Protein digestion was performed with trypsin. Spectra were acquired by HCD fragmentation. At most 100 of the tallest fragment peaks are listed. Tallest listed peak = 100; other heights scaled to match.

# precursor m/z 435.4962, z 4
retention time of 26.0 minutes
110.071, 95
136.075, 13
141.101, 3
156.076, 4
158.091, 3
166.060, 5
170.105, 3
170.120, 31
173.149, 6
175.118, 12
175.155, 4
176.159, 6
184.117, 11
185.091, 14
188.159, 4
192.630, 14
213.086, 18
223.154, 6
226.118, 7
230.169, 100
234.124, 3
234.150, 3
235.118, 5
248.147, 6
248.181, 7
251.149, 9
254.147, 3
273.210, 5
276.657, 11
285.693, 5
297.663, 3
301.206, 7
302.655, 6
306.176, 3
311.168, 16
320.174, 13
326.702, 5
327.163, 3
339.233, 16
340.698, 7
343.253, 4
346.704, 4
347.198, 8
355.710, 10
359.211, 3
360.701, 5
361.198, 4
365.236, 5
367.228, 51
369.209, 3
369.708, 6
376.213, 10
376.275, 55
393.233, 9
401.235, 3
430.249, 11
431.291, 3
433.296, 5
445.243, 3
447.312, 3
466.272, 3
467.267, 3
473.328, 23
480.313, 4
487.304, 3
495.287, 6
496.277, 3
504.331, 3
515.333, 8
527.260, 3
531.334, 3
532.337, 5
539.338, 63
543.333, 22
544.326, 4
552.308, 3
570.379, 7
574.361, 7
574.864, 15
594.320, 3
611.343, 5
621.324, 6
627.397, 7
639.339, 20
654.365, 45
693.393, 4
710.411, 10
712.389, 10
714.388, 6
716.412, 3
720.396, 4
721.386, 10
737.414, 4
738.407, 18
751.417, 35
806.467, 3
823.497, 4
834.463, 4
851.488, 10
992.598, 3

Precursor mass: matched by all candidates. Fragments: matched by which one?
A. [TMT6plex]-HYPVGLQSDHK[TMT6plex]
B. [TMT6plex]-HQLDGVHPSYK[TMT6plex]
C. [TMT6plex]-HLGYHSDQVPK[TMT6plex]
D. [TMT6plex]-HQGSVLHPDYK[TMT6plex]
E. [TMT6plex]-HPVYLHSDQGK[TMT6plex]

Answer: D
A count of matched b and y ions gives 3 for A, 6 for B, 6 for C, 16 for D and 4 for E.

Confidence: 99%
Annotated peaks:
| m/z | ion |
|---|---|
| 230.169 | tag ion |
| 110.071 | H immonium |
| 539.338 | y2 |
| 376.275 | y1 |
| 367.228 | b1 |
| 654.365 | y3 |
| 751.417 | y4 |
| 639.339 | b4 |
| 213.086 | internal PD |
| 738.407 | b5 |
| 339.233 | a1 |
| 311.168 | b4-18^2+ |
| 185.091 | internal PD-28 |
| 136.075 | Y immonium |
| 320.174 | b4^2+ |
| 276.657 | b3^2+ |
| 184.117 | b1^2+ |
| 710.411 | a5 |
| 851.488 | b6 |
| 376.213 | y4^2+ |
| 721.386 | b5-17 |
| 251.149 | internal LH |
| 223.154 | internal LH-28 |
| 248.147 | b2^2+ |
| 621.324 | b4-18 |
| 369.708 | b5^2+ |
| 495.287 | b2 |
| 360.701 | b5-18^2+ |
| 235.118 | internal HP |
| 611.343 | a4 |
| 834.463 | b6-17 |
| 720.396 | b5-18 |
| 823.497 | a6 |
| 361.198 | b5-17^2+ |
| 552.308 | b3 |